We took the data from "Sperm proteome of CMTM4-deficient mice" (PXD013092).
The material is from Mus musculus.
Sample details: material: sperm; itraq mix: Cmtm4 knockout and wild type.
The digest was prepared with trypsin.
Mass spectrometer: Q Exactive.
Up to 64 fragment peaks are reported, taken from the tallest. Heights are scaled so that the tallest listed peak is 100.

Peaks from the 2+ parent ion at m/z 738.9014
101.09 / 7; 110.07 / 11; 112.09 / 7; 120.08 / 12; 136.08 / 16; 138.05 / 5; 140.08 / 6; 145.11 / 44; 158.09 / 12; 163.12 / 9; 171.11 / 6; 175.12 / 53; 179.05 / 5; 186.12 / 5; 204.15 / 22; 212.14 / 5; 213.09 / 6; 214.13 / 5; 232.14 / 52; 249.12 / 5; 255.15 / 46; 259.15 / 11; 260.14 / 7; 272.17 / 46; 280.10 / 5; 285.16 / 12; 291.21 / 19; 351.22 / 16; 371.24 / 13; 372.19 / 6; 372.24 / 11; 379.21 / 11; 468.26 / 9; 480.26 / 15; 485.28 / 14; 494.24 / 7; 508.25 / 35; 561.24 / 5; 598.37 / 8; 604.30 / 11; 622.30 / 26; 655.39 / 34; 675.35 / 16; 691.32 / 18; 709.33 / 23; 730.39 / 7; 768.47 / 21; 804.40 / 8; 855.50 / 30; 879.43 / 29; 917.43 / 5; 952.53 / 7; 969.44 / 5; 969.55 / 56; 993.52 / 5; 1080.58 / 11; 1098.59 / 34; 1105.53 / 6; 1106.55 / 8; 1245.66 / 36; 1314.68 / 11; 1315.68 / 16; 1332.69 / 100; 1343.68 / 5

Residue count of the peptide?
It has 12 residues.

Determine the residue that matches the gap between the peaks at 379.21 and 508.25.
The gap amounts to 129.04; the matching residue is glutamate (E) at residue mass 129.04.

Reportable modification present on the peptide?
Yes, the peptide bears an iTRAQ 4-plex tag on the N-terminus.

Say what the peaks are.
ion	m/z
y(9)	969.55
y(1)	175.12
b(1)	232.14
y(2)-NH3	255.15
y(2)	272.17
cleaved tag	145.11
y(11)	1245.66
b(3)	508.25
y(10)	1098.59
y(6)	655.39
y(8)	855.50
b(7)	879.43
b(4)	622.30
b(5)	709.33
a(1)	204.15
y(7)	768.47
b(5)-H2O	691.32
a(2)	351.22
a(3)	480.26
y(4)	485.28
y(3)	371.24
imm F	120.08
y(1)-NH3	158.09
internal GIN	285.16
b(2)	379.21
y(10)-H2O	1080.58
y(4)-NH3	468.26
y(5)	598.37
b(6)-H2O	804.40
p-NH3++	730.39
imm R-NH3	112.09
y(9)-NH3	952.53
internal NSLG	372.19
internal LG	171.11

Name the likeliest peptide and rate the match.
[iTRAQ4plex]-SFENSLGINVPR [high, 99%]

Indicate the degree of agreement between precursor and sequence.
The calculated m/z is 738.9000, so the error is +1.9 ppm.

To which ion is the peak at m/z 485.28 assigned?
Peak m/z 485.28 -> y(4): the last 4 residues (NVPR), charge 1+.

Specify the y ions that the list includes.
y1, y2, y3, y4, y5, y6, y7, y8, y9, y10 and y11.